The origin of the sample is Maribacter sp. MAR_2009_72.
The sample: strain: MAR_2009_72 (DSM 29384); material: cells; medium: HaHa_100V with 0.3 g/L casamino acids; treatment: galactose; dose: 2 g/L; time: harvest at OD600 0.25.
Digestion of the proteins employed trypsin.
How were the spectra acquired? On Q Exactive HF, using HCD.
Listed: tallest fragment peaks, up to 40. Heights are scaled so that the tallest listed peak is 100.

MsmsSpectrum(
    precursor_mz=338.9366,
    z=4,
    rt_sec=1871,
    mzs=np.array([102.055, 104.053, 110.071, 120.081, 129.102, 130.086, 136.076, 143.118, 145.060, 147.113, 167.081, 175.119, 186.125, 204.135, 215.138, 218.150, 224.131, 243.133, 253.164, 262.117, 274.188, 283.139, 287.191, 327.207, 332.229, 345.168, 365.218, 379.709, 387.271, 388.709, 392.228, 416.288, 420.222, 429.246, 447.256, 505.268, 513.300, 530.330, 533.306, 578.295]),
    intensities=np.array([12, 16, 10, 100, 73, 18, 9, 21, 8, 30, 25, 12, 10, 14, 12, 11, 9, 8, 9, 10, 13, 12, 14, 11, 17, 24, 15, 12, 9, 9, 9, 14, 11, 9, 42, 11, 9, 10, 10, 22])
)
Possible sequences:
- LKSGFLEMN[Deamidated]GKK (fairly confident)
Formula: C60H101N15O18S
Bond coverage: 5 of 11
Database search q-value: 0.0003
Residues whose order the peaks leave open: L1-F5, L6-E7, G10-K11
Peaks accounted for: immonium E 102.055; immonium M 104.053; immonium F 120.081; y1-H2O 129.102; y1-NH3 130.086; internal SG 145.060; y1 147.113; internal GK 186.125; internal LE-CO 215.138; y4 2+ 224.131; internal LE 243.133; y3 332.229; y6-H2O 2+ 345.168; b7-NH3 2+ 379.709; internal KSGF 420.222; y4-H2O 429.246; y4 447.256; b5 533.306; y5 578.295